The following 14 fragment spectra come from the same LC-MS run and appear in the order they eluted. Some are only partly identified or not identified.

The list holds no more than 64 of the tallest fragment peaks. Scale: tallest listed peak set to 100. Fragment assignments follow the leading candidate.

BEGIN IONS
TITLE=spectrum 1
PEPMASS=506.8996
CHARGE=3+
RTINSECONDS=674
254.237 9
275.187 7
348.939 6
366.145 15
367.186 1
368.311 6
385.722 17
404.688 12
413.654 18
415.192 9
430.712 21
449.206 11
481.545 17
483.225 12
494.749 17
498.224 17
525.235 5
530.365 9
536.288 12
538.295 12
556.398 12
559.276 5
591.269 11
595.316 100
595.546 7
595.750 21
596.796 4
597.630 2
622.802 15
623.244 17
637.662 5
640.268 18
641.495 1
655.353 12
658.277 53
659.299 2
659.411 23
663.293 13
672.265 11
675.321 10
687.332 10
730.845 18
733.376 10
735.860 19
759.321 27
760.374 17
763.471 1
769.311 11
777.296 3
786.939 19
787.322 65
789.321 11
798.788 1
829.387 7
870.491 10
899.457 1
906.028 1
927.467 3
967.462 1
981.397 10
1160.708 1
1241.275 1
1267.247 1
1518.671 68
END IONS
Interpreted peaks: 415.192 -> b3 | 525.235 -> b4-H2O | 538.295 -> y4 | 595.316 -> y5 | 640.268 -> b5-H2O | 658.277 -> b5 | 759.321 -> a6 | 769.311 -> b6-H2O | 787.322 -> b6 | 981.397 -> b8
Match: EERQDEHGYISR
Estimated confidence: probable, 90%
Next best: none found
Error: -5.9 ppm
Explained intensity: 35%
From protein: Heat shock protein beta-1 (HSPB1, P04792)

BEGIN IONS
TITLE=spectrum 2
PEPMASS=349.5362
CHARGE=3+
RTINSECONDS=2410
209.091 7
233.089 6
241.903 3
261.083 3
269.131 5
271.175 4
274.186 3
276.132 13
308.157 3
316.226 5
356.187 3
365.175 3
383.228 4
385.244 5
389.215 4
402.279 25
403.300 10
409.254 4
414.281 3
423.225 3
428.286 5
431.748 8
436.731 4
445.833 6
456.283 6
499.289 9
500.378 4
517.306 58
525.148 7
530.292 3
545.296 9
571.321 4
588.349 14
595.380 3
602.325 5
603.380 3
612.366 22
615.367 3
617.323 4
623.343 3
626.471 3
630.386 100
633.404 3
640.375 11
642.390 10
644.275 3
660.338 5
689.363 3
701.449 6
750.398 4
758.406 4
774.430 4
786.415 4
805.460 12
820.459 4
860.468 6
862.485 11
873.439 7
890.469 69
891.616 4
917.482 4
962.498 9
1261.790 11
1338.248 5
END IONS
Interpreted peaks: 274.186 -> y2 | 402.279 -> y3 | 423.225 -> y7-NH3++ | 431.748 -> y7++ | 499.289 -> y4-H2O | 517.306 -> y4 | 530.292 -> b5 | 630.386 -> y5 | 862.485 -> y7
Match: LAS[Dehydrated]YLDKVR
Estimated confidence: probable, 85%
Next best: something else [outside chance, 15%]
Error: -5.0 ppm
Explained intensity: 37%

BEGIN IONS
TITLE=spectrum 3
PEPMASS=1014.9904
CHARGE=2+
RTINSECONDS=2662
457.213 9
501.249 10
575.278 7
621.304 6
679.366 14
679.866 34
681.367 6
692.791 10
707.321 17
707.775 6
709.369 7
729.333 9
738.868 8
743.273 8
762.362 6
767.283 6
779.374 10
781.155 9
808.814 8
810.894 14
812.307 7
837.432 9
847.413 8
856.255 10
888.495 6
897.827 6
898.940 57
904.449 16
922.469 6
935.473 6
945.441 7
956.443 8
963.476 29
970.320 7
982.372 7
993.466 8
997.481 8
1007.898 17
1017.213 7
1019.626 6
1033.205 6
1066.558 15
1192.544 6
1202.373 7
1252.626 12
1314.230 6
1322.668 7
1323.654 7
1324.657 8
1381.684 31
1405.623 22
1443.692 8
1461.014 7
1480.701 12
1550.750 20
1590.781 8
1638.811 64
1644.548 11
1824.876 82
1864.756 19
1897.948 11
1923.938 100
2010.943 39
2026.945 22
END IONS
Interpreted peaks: 709.369 -> b7 | 810.894 -> b17-H2O++ | 837.432 -> b8 | 922.469 -> y18++ | 945.441 -> y10-H2O | 1066.558 -> b10 | 1192.544 -> y12 | 1322.668 -> b13 | 1480.701 -> b15 | 1550.750 -> b16-NH3 | 1638.811 -> b17 | 1824.876 -> b18 | 1923.938 -> b19
Match: GQNRPGVQTQGQATGSAWVS
Estimated confidence: favoured, 80%
Next best: something else [outside chance, 20%]

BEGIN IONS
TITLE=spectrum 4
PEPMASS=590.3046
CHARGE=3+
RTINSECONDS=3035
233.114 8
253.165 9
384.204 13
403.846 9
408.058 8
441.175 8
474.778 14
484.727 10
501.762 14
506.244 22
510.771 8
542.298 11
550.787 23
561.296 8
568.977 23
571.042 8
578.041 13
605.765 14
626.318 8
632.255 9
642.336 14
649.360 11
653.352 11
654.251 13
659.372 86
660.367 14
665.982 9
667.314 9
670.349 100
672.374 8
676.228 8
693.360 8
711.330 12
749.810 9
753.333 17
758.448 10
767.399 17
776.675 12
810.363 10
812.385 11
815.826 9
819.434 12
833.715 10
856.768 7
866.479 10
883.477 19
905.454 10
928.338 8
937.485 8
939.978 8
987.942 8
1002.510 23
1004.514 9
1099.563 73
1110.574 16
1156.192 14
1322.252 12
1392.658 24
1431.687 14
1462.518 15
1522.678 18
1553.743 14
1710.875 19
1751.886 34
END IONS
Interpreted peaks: 384.204 -> b6++ | 501.762 -> y10++ | 506.244 -> b8++ | 568.977 -> parent-CH4SO+++ | 642.336 -> y7-NH3 | 653.352 -> b5 | 659.372 -> y7 | 758.448 -> y8 | 767.399 -> b6 | 1002.510 -> y10 | 1099.563 -> y11-NH3 | 1110.574 -> b9
Match: RVHLM[Oxidation]NPM[Oxidation]VPGLTGSK
Estimated confidence: outside chance, 20%
Next best: DREVGIPPEQSLETAK [outside chance, 5%]; something else [favoured, 75%]

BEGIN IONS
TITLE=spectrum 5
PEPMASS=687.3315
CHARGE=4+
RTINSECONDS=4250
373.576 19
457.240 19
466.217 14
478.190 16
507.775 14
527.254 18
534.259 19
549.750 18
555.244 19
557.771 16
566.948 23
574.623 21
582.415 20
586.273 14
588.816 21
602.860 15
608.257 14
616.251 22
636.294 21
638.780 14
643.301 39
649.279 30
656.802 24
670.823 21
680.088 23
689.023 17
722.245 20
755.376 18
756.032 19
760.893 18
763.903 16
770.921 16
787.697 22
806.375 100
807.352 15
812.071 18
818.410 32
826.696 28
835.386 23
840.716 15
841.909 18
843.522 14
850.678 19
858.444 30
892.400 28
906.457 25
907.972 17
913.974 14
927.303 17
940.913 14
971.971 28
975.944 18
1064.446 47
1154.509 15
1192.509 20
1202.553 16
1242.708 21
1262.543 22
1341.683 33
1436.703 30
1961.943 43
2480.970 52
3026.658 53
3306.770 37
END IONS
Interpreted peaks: 457.240 -> y3 | 586.273 -> y4 | 638.780 -> y10-NH3++ | 643.301 -> y5 | 670.823 -> b11++ | 806.375 -> y6 | 807.352 -> y19+++ | 841.909 -> b14++ | 906.457 -> b15++ | 1064.446 -> y8 | 1192.509 -> y9 | 1436.703 -> b12-NH3
Match: TKPIW[Oxidation]TRNPDDITQEEYGEFYK
Estimated confidence: outside chance, 30%
Next best: TKP[Oxidation]IWTRNPDDITQEEYGEFYK [outside chance, 5%]; something else [favoured, 65%]
Same sequence; the site is what is uncertain.

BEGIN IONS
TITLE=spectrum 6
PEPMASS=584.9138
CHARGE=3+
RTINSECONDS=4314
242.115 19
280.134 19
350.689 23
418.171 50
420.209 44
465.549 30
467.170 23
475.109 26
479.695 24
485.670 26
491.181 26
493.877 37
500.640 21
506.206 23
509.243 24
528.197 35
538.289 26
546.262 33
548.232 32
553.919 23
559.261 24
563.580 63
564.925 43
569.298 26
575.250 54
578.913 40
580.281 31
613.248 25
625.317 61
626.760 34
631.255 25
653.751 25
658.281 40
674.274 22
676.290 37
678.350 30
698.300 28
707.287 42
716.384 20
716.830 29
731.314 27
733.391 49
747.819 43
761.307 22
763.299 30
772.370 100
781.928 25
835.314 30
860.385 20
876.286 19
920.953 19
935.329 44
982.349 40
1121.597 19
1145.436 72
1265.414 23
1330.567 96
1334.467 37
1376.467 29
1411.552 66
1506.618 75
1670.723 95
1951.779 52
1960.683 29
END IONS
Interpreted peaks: 491.181 -> b8++ | 538.289 -> y4 | 563.580 -> parent-CH4SO+++ | 578.913 -> parent-H2O+++ | 625.317 -> y5 | 653.751 -> y10-H2O++ | 1411.552 -> y11 | 1506.618 -> y12-H2O
Match: DLISHDEM[Oxidation]FSDIYK and an aluminium ion in place of three protons (+23.958 Da), position not fixed by the fragments
Estimated confidence: uncertain, 40%
Next best: something else [uncertain, 60%]

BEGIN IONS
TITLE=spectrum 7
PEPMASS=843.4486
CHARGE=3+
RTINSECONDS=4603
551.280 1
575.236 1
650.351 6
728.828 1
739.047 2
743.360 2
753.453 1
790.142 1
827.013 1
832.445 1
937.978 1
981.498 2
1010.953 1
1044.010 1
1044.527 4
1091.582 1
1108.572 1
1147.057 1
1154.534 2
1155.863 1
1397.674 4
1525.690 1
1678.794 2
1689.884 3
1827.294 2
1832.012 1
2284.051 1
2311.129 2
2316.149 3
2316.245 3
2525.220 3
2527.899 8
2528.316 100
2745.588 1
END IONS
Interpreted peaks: 551.280 -> y5 | 650.351 -> y6 | 739.047 -> y20+++ | 753.453 -> b7 | 937.978 -> y17++ | 1044.010 -> y19++ | 1091.582 -> b20++ | 1397.674 -> y13 | 2316.149 -> y21 | 2528.316 -> parent
Match: VITKPDVYKSPASDTYIVFGEAK
Estimated confidence: probable, 90%
Next best: none found
Error: +1.2 ppm
Explained intensity: 71%
From protein: Nascent polypeptide-associated complex subunit alpha (NACA, Q13765)

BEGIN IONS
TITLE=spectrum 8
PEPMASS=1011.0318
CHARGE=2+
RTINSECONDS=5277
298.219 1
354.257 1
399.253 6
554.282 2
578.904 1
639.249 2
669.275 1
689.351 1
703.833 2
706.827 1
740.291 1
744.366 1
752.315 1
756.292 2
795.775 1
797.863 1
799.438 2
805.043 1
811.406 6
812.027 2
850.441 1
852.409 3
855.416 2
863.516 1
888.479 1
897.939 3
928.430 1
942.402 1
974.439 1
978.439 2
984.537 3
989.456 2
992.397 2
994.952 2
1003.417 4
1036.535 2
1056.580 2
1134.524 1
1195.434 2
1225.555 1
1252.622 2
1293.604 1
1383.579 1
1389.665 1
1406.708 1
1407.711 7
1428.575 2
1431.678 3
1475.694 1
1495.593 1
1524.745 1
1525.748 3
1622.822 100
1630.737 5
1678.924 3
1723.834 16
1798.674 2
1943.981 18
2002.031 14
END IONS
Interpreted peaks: no ion series assigned
Match: unknown

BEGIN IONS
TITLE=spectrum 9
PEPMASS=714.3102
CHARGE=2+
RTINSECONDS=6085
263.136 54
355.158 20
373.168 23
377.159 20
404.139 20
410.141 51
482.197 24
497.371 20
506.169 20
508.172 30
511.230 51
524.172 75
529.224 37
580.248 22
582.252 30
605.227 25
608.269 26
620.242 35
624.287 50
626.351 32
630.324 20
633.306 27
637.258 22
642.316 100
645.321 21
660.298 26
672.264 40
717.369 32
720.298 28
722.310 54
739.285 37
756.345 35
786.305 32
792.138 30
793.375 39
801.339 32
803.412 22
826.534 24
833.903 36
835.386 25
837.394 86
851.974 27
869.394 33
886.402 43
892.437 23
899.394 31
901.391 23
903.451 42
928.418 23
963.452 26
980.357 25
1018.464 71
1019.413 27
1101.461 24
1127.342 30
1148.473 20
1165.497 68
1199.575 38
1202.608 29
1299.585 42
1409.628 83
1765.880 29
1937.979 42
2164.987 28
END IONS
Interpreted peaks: 263.136 -> y2 | 529.224 -> b5 | 608.269 -> y5-CH4SO | 624.287 -> b6-H2O | 642.316 -> b6 | 672.264 -> y5 | 722.310 -> y6-CH4SO | 756.345 -> b7 | 786.305 -> y6 | 886.402 -> b8-NH3 | 899.394 -> y7 | 963.452 -> y8-CH4SO | 1018.464 -> b9 | 1148.473 -> b10-NH3 | 1165.497 -> b10
Match: EGDVQLNFDM[Oxidation]PF
Estimated confidence: uncertain, 60%
Next best: something else [uncertain, 40%]

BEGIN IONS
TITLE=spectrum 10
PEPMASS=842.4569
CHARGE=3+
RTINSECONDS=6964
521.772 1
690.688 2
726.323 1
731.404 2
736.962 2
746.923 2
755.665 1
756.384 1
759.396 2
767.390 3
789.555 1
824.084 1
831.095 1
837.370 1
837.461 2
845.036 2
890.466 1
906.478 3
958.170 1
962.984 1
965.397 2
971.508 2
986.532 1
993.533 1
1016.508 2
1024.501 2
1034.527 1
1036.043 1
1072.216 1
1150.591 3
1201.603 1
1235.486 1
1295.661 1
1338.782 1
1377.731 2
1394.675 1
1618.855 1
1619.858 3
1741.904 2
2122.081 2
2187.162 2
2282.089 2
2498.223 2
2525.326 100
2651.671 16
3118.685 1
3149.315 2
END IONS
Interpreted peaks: 731.404 -> b6 | 759.396 -> y6 | 906.478 -> y7 | 962.984 -> y16-NH3++ | 971.508 -> y16++ | 1016.508 -> y8-H2O | 1034.527 -> y8 | 1618.855 -> y13-H2O | 1619.858 -> b14 | 2525.326 -> parent
Match: LLNN[Deamidated]KFASFIDKVQFLEQQNK
Estimated confidence: outside chance, 25%
Next best: LLN[Deamidated]NKFASFIDKVQFLEQQNK [outside chance, 25%]; LLNNKFASFIDKVQFLEQQNK picked at isotope +1 [outside chance, 25%]; something else [outside chance, 25%]

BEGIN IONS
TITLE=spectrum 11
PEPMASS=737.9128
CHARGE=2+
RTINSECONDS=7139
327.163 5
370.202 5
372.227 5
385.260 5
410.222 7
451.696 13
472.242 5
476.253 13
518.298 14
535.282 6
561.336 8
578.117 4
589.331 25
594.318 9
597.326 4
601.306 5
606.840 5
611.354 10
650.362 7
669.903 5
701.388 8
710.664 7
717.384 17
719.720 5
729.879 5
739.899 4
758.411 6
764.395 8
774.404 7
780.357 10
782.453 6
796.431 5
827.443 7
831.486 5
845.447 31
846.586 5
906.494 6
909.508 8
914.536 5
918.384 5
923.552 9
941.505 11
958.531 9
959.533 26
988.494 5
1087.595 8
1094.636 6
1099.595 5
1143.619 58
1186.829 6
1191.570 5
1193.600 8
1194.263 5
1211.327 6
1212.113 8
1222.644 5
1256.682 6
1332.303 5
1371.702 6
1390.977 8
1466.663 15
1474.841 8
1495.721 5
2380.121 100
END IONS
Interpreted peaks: 476.253 -> b4 | 561.336 -> a5 | 589.331 -> b5 | 717.384 -> b6 | 827.443 -> b7-H2O | 845.447 -> b7 | 941.505 -> b8-NH3 | 958.531 -> b8 | 1143.619 -> b10 | 1256.682 -> b11
Match: YALQLQQIQGLIS
Estimated confidence: secure, 99%
Next best: none found
Error: -5.5 ppm
Explained intensity: 28%
From protein: Keratin, type I cytoskeletal 13 (KRT13, P13646)

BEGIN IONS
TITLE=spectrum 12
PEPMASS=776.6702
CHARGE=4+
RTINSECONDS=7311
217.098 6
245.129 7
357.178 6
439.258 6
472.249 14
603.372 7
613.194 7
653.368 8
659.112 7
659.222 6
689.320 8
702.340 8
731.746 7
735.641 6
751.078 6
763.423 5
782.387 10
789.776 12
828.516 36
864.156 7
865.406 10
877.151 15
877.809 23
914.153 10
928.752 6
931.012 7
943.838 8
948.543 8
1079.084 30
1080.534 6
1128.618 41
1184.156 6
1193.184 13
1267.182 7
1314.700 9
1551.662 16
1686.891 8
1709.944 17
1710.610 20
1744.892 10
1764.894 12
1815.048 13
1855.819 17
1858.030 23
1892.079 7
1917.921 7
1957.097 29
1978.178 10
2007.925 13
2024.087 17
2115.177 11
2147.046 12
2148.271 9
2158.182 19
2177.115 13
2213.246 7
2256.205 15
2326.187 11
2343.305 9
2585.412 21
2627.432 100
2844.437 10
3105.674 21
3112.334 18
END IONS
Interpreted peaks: 472.249 -> internal PFQV | 828.516 -> y7 | 1079.084 -> y19++ | 1080.534 -> b19-NH3++ | 1128.618 -> y20++ | 1184.156 -> y21-NH3++ | 1314.700 -> y23++ | 1858.030 -> y16 | 1957.097 -> y17 | 2177.115 -> b19 | 2256.205 -> y20 | 2844.437 -> b25
Match: FLSQPFQVAEVFTGHM[Oxidation]GK[Carbamyl]LVPLKETIK
Estimated confidence: outside chance, 30%
Next best: something else [favoured, 70%]

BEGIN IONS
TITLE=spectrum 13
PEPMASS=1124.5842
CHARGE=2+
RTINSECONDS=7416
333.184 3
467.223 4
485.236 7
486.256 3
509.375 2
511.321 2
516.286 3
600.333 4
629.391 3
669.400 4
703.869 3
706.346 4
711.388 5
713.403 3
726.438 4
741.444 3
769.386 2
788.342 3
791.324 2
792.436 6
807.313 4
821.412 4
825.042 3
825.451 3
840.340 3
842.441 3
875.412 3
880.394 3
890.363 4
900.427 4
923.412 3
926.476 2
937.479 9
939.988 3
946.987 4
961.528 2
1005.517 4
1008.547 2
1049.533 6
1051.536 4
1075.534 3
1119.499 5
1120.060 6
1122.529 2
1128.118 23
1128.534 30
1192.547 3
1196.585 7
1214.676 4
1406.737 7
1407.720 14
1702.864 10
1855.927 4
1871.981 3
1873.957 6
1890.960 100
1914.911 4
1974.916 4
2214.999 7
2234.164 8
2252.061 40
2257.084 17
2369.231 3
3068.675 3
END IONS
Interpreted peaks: 516.286 -> y4 | 600.333 -> b10++ | 703.869 -> y11++ | 713.403 -> b6 | 792.436 -> y6 | 842.441 -> b7 | 937.479 -> y15-H2O++ | 1049.533 -> y8 | 1196.585 -> y9 | 1406.737 -> y11 | 1873.957 -> y15-H2O
Match: TVRQ[Deamidated]NLEPLFEQYINNLR
Estimated confidence: outside chance, 20%
Next best: TVRQN[Deamidated]LEPLFEQYINNLR [outside chance, 10%]; TVR[Deamidated]QNLEPLFEQYINNLR [outside chance, 5%]; something else [favoured, 65%]
Same sequence; the site is what is uncertain.

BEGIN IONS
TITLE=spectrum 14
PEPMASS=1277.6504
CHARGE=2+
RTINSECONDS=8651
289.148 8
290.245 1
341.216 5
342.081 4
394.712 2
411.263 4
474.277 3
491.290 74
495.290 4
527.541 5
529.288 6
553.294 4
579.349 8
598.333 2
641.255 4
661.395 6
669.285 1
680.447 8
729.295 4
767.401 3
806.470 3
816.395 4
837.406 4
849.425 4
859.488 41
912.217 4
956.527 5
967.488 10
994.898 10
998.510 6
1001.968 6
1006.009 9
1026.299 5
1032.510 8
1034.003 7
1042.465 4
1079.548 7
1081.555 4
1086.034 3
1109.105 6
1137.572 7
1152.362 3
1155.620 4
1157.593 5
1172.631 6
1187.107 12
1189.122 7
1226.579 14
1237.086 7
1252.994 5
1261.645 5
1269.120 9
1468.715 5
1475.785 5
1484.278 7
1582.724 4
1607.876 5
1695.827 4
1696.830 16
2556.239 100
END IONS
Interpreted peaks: 341.216 -> internal LNL | 491.290 -> y4 | 579.349 -> internal PTGIPI | 661.395 -> y6 | 859.488 -> y8 | 1032.510 -> b19++ | 1079.548 -> b10 | 1137.572 -> b21++ | 1187.107 -> b22++ | 1226.579 -> b11 | 1468.715 -> b13 | 1475.785 -> y13 | 1582.724 -> b14 | 1695.827 -> b15
Match: HLEGLSEEAIM[Oxidation]ELNLPTGIPIVY
Estimated confidence: probable, 90%
Next best: none found
Error: -6.8 ppm
Explained intensity: 37%
From protein: Phosphoglycerate mutase 1 (PGAM1, P18669)

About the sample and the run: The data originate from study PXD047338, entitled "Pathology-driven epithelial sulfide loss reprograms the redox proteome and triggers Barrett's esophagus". The sample is from Homo sapiens. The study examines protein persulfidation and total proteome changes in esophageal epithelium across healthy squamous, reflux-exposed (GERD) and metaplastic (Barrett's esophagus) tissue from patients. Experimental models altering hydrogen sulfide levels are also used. Sample conditions: material: esophageal biopsy. The peptides result from digestion with trypsin. MS instrument: timsTOF Pro 2.